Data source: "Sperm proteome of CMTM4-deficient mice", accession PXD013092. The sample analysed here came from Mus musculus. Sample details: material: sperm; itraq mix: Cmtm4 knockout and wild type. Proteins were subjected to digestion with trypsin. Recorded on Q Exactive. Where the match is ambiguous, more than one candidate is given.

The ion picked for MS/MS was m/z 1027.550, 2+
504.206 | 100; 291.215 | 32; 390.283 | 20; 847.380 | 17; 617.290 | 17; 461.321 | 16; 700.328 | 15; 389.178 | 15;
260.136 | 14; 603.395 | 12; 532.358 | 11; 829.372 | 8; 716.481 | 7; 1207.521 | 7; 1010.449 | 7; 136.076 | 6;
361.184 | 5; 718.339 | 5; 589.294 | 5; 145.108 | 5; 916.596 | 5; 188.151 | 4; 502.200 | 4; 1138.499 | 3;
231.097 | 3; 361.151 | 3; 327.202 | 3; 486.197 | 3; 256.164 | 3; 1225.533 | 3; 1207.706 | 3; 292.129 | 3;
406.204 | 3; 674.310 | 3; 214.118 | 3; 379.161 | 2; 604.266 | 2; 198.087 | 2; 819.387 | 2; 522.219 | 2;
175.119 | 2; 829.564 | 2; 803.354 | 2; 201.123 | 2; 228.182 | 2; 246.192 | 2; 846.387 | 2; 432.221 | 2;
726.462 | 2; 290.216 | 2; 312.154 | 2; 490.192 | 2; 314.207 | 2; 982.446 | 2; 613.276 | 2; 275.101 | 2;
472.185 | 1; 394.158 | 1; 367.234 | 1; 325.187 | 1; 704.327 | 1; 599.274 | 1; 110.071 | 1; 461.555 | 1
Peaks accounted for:
- 504.21: b3+
- 291.22: y1+
- 390.28: y2+
- 847.38: b6+
- 617.29: b4+
- 461.32: y3+
- 700.33: b5-H2O+
- 389.18: b2+
- 260.14: b1+
- 603.40: y5+
- 532.36: y4+
- 829.37: b6-H2O+
- 716.48: y6+
- 1207.52: b9-H2O+
- 1010.45: b7+
- 136.08: imm. Y
- 361.18: a2+
- 718.34: b5+
- 589.29: a4+
- 145.11: intact tag
- 916.60: y8+
- 1138.50: b8+
- 231.10: int TE
- 361.15: int YQS-H2O
- 327.20: int LAAA
- 486.20: b3-H2O+
- 256.16: int LAA
- 1225.53: b9+
- 1207.71: y10+
- 292.13: int YQ
- 214.12: int AAA
- 379.16: int YQS
- 819.39: a6+
- 522.22: int TEYQ
- 829.56: y7+
- 201.12: int SI
- 314.21: int SIL
- 982.45: a7+
- 394.16: int TEY
- 599.27: b4-H2O+
Peptide: (+144.10)-DEDITEYQSILAAAVK(+144.10)
ID confidence: 99%
Calculated monoisotopic mass: 2053.0823 Da
Bonds covered: 15 of 15
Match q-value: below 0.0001
Protein match: Glutathione S-transferase kappa 1 (Gstk1, Q9DCM2)
Protein's organism: Mus musculus